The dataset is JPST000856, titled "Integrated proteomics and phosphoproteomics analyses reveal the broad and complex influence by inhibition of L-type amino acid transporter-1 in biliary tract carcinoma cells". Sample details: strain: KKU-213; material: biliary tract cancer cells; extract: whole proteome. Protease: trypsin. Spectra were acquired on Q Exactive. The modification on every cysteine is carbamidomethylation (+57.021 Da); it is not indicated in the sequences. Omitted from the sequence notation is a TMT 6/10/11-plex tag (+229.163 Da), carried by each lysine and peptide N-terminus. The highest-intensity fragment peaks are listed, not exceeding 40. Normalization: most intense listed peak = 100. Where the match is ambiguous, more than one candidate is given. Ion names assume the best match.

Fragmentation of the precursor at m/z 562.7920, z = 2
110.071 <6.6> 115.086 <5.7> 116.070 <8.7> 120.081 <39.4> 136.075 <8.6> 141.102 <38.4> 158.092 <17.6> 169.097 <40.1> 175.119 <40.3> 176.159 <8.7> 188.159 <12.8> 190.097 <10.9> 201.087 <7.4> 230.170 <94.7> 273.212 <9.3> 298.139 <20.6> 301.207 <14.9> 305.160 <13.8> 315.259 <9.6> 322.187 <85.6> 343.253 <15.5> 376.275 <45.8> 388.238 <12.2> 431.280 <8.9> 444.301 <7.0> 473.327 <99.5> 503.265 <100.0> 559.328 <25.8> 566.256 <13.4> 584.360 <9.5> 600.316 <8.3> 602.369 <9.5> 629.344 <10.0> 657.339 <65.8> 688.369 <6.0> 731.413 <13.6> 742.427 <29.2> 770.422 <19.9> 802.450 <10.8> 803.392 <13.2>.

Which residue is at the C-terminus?
R = arginine.

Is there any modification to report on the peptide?
Yes. Modification list: deamidation on N3.

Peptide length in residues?
The peptide is 7 residues long.

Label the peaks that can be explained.
y1+ +R at 175.119, y2+ +F at 322.187, y4+ +ED at 566.256, b1+ +L at 343.253, b2+ +T at 444.301, b3+ +N(deam) at 559.328, b4+ +E at 688.369, b5+ +D at 803.392, y1-NH3+ at 158.092, y2-NH3+ at 305.160, a1+ at 315.259, immonium F at 120.081, intact tag at 230.170

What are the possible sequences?
1) LTN(deam)EDFR (prob. 99%)